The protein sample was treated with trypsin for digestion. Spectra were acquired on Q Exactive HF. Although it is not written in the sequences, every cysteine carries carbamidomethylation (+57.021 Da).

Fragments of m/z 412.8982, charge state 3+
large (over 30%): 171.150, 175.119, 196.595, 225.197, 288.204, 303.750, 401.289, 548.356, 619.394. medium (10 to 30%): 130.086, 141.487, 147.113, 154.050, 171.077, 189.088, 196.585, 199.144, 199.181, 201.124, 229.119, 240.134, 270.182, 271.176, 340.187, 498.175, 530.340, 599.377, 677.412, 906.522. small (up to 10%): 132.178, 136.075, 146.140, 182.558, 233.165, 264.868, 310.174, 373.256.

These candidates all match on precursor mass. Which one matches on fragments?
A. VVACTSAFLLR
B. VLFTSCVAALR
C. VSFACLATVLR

A, VVACTSAFLLR. Match counts for b and y ions: 7 for A, 2 for B and 2 for C.

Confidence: almost certain
Fragment ions: internal-TS-H2O = 171.077, a2 = 171.150, y1 = 175.119, internal-TS = 189.088, b2 = 199.144, b3 = 270.182, y2-NH3 = 271.176, y2 = 288.204, y3 = 401.289, y4 = 548.356, y5 = 619.394